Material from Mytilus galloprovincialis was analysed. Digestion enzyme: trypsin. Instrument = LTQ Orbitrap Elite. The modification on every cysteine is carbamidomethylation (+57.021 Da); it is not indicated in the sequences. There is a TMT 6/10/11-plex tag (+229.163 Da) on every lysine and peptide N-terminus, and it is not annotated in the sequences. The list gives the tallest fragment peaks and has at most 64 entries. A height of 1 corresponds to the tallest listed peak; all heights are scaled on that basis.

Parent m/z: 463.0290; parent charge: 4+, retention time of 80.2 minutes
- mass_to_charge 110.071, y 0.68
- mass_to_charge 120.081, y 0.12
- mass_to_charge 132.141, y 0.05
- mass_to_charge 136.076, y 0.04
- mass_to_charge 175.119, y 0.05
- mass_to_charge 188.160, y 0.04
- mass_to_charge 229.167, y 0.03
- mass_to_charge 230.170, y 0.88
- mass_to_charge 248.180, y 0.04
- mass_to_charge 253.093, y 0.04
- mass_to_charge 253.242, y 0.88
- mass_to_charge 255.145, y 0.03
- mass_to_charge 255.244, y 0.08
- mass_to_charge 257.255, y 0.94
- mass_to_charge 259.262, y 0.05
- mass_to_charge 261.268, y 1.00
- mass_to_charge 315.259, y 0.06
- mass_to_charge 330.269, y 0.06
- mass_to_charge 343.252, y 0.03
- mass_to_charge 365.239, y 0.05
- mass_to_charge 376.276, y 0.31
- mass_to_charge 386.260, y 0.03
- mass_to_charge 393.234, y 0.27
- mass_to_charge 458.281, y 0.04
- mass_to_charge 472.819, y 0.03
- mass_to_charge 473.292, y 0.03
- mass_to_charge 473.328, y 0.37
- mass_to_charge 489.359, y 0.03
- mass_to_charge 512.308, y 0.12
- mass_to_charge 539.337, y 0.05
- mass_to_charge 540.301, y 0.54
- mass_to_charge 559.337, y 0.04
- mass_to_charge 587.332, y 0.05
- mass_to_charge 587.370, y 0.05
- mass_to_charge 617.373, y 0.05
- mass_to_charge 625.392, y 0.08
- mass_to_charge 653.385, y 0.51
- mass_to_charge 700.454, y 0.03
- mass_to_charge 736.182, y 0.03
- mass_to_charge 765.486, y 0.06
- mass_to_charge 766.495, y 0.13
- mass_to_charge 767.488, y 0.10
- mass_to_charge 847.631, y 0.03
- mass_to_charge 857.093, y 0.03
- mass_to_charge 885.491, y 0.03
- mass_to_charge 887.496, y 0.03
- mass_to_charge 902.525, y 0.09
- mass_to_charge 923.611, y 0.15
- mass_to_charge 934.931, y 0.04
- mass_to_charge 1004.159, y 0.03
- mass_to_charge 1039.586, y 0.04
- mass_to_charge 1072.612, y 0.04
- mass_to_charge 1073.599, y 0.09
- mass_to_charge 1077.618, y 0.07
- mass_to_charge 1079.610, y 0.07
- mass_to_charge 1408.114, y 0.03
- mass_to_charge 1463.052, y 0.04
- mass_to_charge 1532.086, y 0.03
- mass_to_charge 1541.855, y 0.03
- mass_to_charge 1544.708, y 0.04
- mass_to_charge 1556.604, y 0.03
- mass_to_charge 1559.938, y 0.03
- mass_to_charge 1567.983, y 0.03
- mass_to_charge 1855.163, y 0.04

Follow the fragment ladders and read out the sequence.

With m/z 463.0290 and charge 4+, the precursor has a neutral mass of 1848.087 Da.

y fragments, read from the C-terminus, starting with one water and one proton (19.018):
y1 376.276: +357.258 = K(+229.16)
y2 473.328: +97.052 = P
y3 587.370: +114.042 = N
Going from the last y ion to the whole peptide (MH+): 1261.72 = a gap that this step does not resolve

b ladder, read from the N-terminal end, beginning with a proton (1.007):
b1 393.234: +392.227 = Y with the terminal +229.16
b2 540.301: +147.067 = F
b3 653.385: +113.084 = L/I

The complement of y 587.370 lies 609.35 from b 653.385: a gap that this step does not resolve

Result: YFL[609.35 Da]NPK, incomplete where a mass is shown. Read L as L or I.

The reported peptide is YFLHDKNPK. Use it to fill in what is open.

609.35: HDK[+229.1629], 609.344 by calculation
The whole peptide comes to 1848.087 Da, against 1848.087 measured.

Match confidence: very high, 99%
Peak identities: 110.07 = Imm-H, 120.08 = Imm-F, 136.08 = Imm-Y, 230.17 = intact tag, 365.24 = a1, 376.28 = y1, 393.23 = b1, 472.82 = y4^2, 473.33 = y2, 512.31 = a2, 540.30 = b2, 587.33 = DKN internal, 587.37 = y3, 625.39 = a3, 653.39 = b3